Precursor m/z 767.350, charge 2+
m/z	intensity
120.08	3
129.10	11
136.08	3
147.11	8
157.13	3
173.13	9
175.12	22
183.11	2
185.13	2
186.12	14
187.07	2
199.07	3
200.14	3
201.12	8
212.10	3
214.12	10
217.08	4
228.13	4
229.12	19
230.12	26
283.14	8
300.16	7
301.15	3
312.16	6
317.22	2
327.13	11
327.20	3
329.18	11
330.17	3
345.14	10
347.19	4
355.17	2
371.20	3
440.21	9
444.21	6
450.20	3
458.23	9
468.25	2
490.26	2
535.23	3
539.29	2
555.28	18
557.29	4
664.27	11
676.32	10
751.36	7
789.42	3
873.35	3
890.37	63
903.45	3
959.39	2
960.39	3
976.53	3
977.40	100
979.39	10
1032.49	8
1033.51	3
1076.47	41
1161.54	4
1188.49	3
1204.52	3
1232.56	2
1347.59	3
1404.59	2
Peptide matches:
1. IDTQVSPEEMNDR [99%]
Molecular formula: C61H100N18O26S
Theoretical neutral mass: 1532.6777 Da
Intensity explained: 66%
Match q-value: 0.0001
Fragment matches:
120.08	3	unassigned
129.10	11	unassigned
136.08	3	unassigned
147.11	8	unassigned
157.13	3	unassigned
173.13	9	unassigned
175.12	22	y1
183.11	2	unassigned
185.13	2	unassigned
186.12	14	unassigned
187.07	2	unassigned
199.07	3	DT-H2O internal
200.14	3	QV-CO internal
201.12	8	a2
212.10	3	TQ-H2O internal
214.12	10	unassigned
217.08	4	DT internal
228.13	4	QV internal
229.12	19	b2
230.12	26	TQ internal
283.14	8	unassigned
300.16	7	unassigned
301.15	3	unassigned
312.16	6	b3-H2O
317.22	2	unassigned
327.13	11	DTQ-H2O internal
327.20	3	unassigned
329.18	11	TQV internal
330.17	3	b3
345.14	10	DTQ internal
347.19	4	unassigned
355.17	2	unassigned
371.20	3	unassigned
440.21	9	b4-H2O
444.21	6	DTQV internal
450.20	3	unassigned
458.23	9	b4
468.25	2	unassigned
490.26	2	unassigned
535.23	3	y4
539.29	2	unassigned
555.28	18	unassigned
557.29	4	b5
664.27	11	y5
676.32	10	unassigned
751.36	7	unassigned
789.42	3	unassigned
873.35	3	y7-NH3
890.37	63	y7
903.45	3	unassigned
959.39	2	y8-H2O
960.39	3	unassigned
976.53	3	unassigned
977.40	100	y8
979.39	10	unassigned
1032.49	8	unassigned
1033.51	3	unassigned
1076.47	41	y9
1161.54	4	unassigned
1188.49	3	unassigned
1204.52	3	unassigned
1232.56	2	unassigned
1347.59	3	unassigned
1404.59	2	unassigned

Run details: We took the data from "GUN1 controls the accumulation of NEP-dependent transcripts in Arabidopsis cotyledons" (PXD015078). Sample: Arabidopsis thaliana. The sample: strain: Col-0; genotype: wild type; material: seedlings (cotyledons); treatment: none (no lincomycin); time: 6 days after sowing; extract: soluble protein fraction. Enzymatic digestion was performed using trypsin. Acquisition was done on Q Exactive.